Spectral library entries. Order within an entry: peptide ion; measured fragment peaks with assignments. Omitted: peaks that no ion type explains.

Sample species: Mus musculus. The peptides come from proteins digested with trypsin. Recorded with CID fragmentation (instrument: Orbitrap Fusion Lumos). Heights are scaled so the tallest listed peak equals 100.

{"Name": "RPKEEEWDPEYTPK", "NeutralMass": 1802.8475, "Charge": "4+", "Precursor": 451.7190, "mz_values": [535.748,508.276,432.866,584.275,367.689,358.684,648.796,490.265,345.213,254.642,734.371,227.102,619.308,357.501,637.318,716.361,526.743,389.852,487.555,487.220,730.325,478.234,385.196,520.904,1052.478], "intensity_values": [100.00,50.63,44.68,29.81,27.88,17.13,16.70,5.81,5.23,4.68,4.43,4.40,4.33,3.87,3.56,3.50,3.15,2.69,2.65,1.96,1.86,1.86,1.75,1.54,1.54], "assignment": ["b8^2","y4","b10^3","b9^2","y6^2","y6-H2O^2","b10^2","y4-H2O","y3","y4^2","y6","internal PE","y5-H2O","b8^3","y5","y6-H2O","b8-H2O^2","b9^3","b11^3 isotope","b11^3","b11^2","b7^2","b6^2","b12^3","b8-H2O"]}
Match probability: 99%

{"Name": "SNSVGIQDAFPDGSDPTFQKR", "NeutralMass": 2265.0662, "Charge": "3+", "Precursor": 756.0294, "mz_values": [939.951,854.898,1033.000,989.485,624.303,790.870,689.003,911.440,750.026,846.387,388.724,697.838,733.356,370.172,1019.475,271.103,541.261,659.992,518.264,540.276,776.441,558.288,931.441,1023.988,289.113,1472.627,388.181,845.895], "intensity_values": [100.00,39.00,28.70,26.14,17.49,12.74,12.41,11.80,10.72,10.44,7.63,7.42,6.44,6.08,4.83,4.76,4.54,3.86,3.81,3.53,3.23,3.03,3.01,2.89,2.32,1.91,1.89,1.79], "assignment": ["y17^2","y15^2","y19^2","y18^2","y11^2","y14^2","y19^3","y16^2","p-H2O^3","y15-NH3^2","y6^2","y12^2","y13^2","b4-H2O","b10","b3-H2O","b6-NH3","y18^3","y9^2","b6-H2O","y6","b6","y17-NH3^2","y19-H2O^2","b3","b15-H2O","b4","y15-H2O^2"]}
Match probability: 99%